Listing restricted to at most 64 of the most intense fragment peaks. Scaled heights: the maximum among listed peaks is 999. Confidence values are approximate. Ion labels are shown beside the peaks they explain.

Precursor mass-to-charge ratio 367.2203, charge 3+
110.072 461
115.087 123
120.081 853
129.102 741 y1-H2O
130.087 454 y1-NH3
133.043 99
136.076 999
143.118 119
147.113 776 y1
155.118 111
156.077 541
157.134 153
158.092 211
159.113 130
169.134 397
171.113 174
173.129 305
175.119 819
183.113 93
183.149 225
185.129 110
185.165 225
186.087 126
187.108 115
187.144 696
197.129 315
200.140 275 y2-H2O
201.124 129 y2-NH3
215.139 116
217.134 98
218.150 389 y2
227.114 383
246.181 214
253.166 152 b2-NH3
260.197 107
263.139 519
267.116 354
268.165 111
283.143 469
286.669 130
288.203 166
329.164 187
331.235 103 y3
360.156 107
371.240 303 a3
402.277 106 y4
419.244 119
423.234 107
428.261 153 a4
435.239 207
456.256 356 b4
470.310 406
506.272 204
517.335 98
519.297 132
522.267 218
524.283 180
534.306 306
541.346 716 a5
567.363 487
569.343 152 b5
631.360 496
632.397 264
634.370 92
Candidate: LREGLEALAK 99%
Chemical formula: C48H86N14O15 | Theoretical neutral mass: 1098.6397 Da | Precursor error: -0.6 ppm | Share of listed intensity explained: 26% | Bond coverage: 6 of 9 | Observed mass: 1098.639 Da

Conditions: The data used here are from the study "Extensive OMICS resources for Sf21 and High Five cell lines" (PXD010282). Species listed for the study: Spodoptera frugiperda and Trichoplusia ni. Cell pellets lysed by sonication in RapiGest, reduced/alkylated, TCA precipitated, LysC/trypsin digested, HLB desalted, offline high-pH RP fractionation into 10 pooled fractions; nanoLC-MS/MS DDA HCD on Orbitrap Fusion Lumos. Recorded for this sample: strain: Sf21; material: cells; extract: tryptic peptides, high pH reversed-phase prefractionated; method: MaxQuant Andromeda peak list, HCD FTMS. Proteins were proteolysed with trypsin. Where isotope peaks gave a fragment's charge, it was converted to its singly charged m/z.